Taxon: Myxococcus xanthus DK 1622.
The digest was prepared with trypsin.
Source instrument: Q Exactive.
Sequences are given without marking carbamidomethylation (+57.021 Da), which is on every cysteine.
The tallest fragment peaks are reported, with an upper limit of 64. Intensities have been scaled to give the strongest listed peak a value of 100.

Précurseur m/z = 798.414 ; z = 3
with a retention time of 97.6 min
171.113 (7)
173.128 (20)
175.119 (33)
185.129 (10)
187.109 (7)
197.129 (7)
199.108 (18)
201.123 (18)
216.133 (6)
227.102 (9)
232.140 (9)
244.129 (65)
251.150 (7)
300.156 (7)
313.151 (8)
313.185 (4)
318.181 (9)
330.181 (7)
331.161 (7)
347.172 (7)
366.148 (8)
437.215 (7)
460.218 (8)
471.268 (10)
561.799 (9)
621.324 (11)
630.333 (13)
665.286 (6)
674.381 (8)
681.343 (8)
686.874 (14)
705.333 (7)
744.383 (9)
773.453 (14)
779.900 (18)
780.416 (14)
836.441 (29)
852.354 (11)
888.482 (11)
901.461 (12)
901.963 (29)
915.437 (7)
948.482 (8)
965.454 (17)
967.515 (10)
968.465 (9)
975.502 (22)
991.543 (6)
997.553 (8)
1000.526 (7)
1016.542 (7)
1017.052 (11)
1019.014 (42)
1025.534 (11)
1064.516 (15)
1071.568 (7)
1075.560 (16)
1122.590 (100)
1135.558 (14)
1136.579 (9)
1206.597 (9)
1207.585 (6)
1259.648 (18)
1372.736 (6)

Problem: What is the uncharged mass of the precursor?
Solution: Applying (m/z − 1.00728) × 3 yields 2392.220 Da.

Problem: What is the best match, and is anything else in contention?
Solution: SGVLSFMLADIHPHDVGTILDR [0.99]

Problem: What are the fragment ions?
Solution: [(173.128, "internal-LS-CO"), (175.119, "y1"), (185.129, "internal-LA"), (201.123, "internal-LS"), (216.133, "a3"), (244.129, "b3"), (251.150, "internal-IH"), (300.156, "internal-LAD"), (366.148, "internal-SFM"), (437.215, "internal-ADIH"), (561.799, "y10++"), (621.324, "y11-H2O++"), (630.333, "y11++"), (674.381, "y6"), (686.874, "y12++"), (744.383, "y13++"), (773.453, "y7"), (779.900, "y14++"), (836.441, "y15++"), (888.482, "y8"), (901.963, "y16++"), (975.502, "y17++"), (1019.014, "y18++"), (1025.534, "y9"), (1075.560, "y19++"), (1122.590, "y10"), (1259.648, "y11"), (1372.736, "y12")]

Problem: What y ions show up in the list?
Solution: y1, y6, y7, y8, y9, y10, y11, y12, y13, y14, y15, y16, y17, y18 and y19.

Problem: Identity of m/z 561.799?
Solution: The annotation at m/z 561.799 is y10++, which stands for the last 10 residues (PHDVGTILDR), charge 2+.

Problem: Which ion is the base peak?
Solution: Ion: y10. m/z: 1122.590. Corresponds to the last 10 residues (PHDVGTILDR), charge 1+.

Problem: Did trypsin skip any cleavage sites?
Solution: Missed cleavages: none.